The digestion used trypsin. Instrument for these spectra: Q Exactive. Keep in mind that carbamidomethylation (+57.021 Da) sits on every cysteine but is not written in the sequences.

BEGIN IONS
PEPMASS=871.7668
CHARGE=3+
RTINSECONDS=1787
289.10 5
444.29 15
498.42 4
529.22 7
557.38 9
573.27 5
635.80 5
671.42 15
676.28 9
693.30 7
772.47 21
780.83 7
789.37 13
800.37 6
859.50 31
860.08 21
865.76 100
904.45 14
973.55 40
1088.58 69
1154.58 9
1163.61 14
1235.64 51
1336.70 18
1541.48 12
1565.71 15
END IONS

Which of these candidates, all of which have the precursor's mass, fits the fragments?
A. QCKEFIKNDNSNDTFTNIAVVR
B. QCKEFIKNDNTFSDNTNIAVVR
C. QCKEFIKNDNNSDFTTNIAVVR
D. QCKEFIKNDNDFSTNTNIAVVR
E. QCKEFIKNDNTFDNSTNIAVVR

E, QCKEFIKNDNTFDNSTNIAVVR. Matched ions (b and y): 8 for A, 10 for B, 8 for C, 8 for D and 12 for E.

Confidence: high
Fragment ions:
- parent-H2O 3+, 865.76
- y10, 1088.58
- y11, 1235.64
- y9, 973.55
- y8, 859.50
- y7, 772.47
- y12, 1336.70
- y6, 671.42
- y4, 444.29
- y16 2+, 904.45
- b6-NH3, 789.37
- y5, 557.38
- b5-NH3, 676.28
- y20-NH3 2+, 1154.58
- b4-NH3, 529.22
- b5, 693.30
- b2, 289.10
- b9-H2O 2+, 573.27